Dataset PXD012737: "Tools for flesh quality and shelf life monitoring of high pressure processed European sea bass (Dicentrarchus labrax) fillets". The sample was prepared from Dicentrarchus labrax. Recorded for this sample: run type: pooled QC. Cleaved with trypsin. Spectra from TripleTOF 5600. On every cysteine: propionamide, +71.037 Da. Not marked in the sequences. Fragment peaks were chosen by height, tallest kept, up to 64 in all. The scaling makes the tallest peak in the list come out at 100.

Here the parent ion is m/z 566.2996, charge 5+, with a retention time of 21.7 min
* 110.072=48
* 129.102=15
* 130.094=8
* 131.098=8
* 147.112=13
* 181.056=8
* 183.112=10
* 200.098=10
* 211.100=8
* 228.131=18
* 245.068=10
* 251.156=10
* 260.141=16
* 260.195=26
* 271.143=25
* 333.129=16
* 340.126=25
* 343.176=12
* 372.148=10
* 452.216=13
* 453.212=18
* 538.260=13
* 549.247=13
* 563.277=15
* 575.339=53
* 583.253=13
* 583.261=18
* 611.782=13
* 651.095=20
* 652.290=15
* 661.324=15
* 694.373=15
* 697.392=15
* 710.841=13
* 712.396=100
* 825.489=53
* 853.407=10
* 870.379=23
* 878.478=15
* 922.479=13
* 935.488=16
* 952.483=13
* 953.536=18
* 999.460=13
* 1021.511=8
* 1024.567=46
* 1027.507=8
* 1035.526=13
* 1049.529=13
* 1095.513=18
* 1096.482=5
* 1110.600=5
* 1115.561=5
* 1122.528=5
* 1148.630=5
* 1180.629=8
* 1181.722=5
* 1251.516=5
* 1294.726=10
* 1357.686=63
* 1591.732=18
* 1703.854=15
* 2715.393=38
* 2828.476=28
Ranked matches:
  INM(+15.99)AHLCIVGSHAVNGVAQIHSDILK, secure, 99%
Modified residues: oxidation on M3
Elemental formula: C122H203N37O36S2
Intensity explained: 48%
Backbone bonds with an ion: 13 of 25
Observed mass: 2826.462 Da
Explained peaks:
H immonium	110.072
y1-H2O	129.102
y1	147.112
b2	228.131
y2	260.195
y5	575.339
b5	583.261
y6-H2O	694.373
y13²⁺	697.392
y6	712.396
y7	825.489
b7	870.379
y8	953.536
y9	1024.567
b20-H2O²⁺	1049.529
b10-NH3	1122.528
y12	1294.726
y25²⁺	1357.686